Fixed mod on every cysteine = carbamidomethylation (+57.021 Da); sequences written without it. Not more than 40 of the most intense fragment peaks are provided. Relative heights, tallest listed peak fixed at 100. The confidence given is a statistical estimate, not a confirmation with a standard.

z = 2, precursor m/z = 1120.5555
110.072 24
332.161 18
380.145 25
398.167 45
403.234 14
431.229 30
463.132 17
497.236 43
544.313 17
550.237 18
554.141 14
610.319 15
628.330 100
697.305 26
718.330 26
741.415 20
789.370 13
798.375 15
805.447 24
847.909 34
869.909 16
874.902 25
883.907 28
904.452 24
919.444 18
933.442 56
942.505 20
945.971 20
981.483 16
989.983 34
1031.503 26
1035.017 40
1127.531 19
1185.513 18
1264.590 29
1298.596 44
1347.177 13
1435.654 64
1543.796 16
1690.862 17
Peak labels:
ion	m/z
y8	805.45
y9	942.51
y15	1543.80
y16	1690.86
y20²⁺	1035.02
b6	550.24
b7	697.31
b12	1185.51
b13	1298.60
b14	1435.65
b14²⁺	718.33
b17²⁺	883.91
b18²⁺	933.44
b19²⁺	989.98
b17-H2O²⁺	874.90
b20-H2O²⁺	1031.50
int PSF	332.16
int PSFV	431.23
int PSFVL	544.31
imm. H	110.07
Sequence: GNPGSHFCGGTLIHPSFVLTAA
Match confidence: probable
Calculated monoisotopic mass: 2239.0844 Da; Share of listed intensity explained: 53%; Bond coverage: 9 of 21; Protein's organism: Homo sapiens; Stretches of unproven order: G1-N2, P3-H6, C8-L12, P15-F17, T20-A22

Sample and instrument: Organism(s): Homo sapiens. Experimental condition: material: stimulated saliva; extract: LysC and trypsin digest; method: nano-LC C18 reversed phase, Q Exactive HF, top12 DDA HCD. Fragmented using HCD.